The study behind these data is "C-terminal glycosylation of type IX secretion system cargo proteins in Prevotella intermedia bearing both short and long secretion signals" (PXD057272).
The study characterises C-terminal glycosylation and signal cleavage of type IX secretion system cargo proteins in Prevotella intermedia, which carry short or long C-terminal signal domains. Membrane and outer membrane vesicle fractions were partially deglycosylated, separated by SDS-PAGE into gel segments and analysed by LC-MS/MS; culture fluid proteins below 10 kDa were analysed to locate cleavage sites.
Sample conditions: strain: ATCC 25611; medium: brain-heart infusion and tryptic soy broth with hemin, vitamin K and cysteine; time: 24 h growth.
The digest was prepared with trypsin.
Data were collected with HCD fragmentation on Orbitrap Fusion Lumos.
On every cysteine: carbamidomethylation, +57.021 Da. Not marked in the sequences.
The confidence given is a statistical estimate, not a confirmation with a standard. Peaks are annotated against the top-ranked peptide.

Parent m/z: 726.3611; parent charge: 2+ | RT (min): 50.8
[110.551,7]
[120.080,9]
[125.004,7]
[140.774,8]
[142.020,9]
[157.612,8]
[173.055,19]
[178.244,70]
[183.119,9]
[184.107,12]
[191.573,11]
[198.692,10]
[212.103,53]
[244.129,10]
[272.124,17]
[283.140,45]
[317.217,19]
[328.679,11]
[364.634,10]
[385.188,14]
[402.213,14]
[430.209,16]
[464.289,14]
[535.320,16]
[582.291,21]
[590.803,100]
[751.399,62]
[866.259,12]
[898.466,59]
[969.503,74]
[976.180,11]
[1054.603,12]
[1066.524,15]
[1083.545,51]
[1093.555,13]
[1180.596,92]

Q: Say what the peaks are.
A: y3 at 317.217, y4 at 464.289, y5 at 535.320, y7 at 751.399, y8 at 898.466, y9 at 969.503, y10 at 1083.545, y11 at 1180.596, y11++ at 590.803, b2 at 173.055, b3 at 272.124, y10-NH3 at 1066.524, y11-NH3++ at 582.291, a3 at 244.129, internal PN-CO at 184.107, internal PN at 212.103, internal PNA at 283.140, internal PNAF at 430.209, immonium F at 120.080

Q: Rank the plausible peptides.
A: DGVPNAFSEAFGIK
Probability correct: 0.99

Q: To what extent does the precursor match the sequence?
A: Taking 726.3619 as the calculated m/z, the error equals -1.1 ppm.

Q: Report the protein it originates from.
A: Acid phosphatase (PhoC, O87188), residues 93 to 106 (other genes whose proteins hold it: 8).

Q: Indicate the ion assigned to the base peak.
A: At m/z 590.803: y11++, corresponding to the last 11 residues (PNAFSEAFGIK), charge 2+.